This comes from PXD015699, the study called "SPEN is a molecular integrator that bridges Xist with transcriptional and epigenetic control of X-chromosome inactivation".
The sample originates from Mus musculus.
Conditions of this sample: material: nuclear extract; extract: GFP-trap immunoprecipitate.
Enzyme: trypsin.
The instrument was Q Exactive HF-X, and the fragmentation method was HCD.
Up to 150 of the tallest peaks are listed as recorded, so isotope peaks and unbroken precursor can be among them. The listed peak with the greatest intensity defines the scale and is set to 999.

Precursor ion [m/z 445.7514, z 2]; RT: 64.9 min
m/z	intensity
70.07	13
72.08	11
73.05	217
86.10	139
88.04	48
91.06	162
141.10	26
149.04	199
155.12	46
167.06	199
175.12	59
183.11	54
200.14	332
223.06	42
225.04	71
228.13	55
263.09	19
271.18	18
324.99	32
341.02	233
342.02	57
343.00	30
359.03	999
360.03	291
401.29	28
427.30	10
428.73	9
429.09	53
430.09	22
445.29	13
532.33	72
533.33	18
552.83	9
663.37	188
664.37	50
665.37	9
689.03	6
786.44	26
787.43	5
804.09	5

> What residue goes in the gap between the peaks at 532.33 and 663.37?
Observed 131.04, residue mass 131.04, matched to methionine (M).

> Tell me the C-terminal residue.
The residue is arginine (R).

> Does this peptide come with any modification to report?
No, nothing to report.

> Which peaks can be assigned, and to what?
Imm-L/I at 86.10 | y1+ at 175.12 | a2+ at 200.14 | b2+ at 228.13 | y2-NH3+ at 271.18 | y3+ at 401.29 | y4+ at 532.33 | y4+ iso1 at 533.33 | y5+ at 663.37 | y5+ iso1 at 664.37

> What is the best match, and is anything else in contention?
  NIMMLLR (very strong, 98%)

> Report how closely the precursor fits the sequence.
The theoretical m/z is 445.7512, which gives an error of +0.5 ppm.